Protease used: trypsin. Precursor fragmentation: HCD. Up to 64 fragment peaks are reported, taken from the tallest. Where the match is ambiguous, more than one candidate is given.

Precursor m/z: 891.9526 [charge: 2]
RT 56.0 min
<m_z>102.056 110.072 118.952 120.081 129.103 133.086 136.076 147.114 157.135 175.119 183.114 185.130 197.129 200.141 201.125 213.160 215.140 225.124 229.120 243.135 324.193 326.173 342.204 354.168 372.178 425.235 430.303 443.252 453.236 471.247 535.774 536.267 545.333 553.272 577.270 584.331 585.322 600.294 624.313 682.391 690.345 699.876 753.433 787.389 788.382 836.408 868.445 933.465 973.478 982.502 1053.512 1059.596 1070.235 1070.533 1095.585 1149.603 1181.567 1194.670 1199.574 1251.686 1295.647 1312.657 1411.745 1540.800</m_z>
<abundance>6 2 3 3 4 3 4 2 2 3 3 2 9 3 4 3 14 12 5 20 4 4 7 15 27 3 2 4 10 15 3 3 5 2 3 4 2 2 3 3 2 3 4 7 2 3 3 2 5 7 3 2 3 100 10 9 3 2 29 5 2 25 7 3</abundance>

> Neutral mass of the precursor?
Using (m/z − 1.00728) × 2, the mass is 1781.891 Da.

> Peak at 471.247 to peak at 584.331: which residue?
The observed gap, 113.084, agrees with the residue mass of leucine or isoleucine (L/I), 113.084.

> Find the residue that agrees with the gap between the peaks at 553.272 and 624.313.
A residue mass of 71.037, that of alanine (A), matches the observed gap of 71.041.

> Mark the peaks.
175.119 (y1+); 553.272 (y4+); 624.313 (y5+); 973.478 (y8+); 1070.533 (y9+); 535.774 (y9++); 1199.574 (y10+); 600.294 (y10++); 1312.657 (y11+); 243.135 (b2+); 372.178 (b3+); 471.247 (b4+); 584.331 (b5+); 1053.512 (y9-NH3+); 1181.567 (y10-H2O+); 225.124 (b2-H2O+); 354.168 (b3-H2O+); 453.236 (b4-H2O+); 102.056 (a1+); 215.140 (a2+); 443.252 (a4+); 201.125 (EV-CO internal); 213.160 (VL internal); 229.120 (EV internal); 324.193 (IEV-H2O internal); 342.204 (IEV internal); 136.076 (imm Y)

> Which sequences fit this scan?
EIEVLEPSVYAQSYR (high)

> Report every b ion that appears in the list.
b2, b3, b4 and b5.

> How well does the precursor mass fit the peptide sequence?
The deviation from the calculated m/z of 891.9491 is +4.0 ppm.

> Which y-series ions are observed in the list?
y1, y4, y5, y8, y9, y10 and y11.